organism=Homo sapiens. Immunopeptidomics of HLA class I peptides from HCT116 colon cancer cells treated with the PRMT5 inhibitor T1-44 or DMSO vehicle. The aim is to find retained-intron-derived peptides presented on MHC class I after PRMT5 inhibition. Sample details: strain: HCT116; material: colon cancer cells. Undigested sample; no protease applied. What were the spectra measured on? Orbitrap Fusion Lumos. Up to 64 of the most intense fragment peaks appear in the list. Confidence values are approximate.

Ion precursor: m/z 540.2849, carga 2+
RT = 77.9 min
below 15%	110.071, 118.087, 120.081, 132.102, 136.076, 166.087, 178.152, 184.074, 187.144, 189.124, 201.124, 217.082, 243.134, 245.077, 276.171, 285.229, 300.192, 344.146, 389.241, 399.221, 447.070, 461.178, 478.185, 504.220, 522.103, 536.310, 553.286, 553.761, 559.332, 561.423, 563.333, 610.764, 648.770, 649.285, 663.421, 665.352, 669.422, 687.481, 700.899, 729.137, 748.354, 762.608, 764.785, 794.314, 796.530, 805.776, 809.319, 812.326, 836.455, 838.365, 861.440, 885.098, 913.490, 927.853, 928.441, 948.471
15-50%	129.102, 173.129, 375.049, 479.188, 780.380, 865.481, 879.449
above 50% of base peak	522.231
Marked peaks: 132.102 y1 | 389.241 y3 | 536.310 y4 | 665.352 y5 | 780.380 y6 | 879.449 y7 | 201.124 b2 | 300.192 b3 | 948.471 b8 | 243.134 y2-H2O | 861.440 y7-H2O | 173.129 a2 | 344.146 internal-VDE | 120.081 imm F
Ranking:
1. SLVDEFKEL, firm
PTMs: none; Formula: C49H78N10O17; Backbone bonds with an ion: 6 of 8; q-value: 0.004; Protein: X-ray repair cross-complementing protein 6 (XRCC6, P12956); Position in protein: 520-528; Organism: Homo sapiens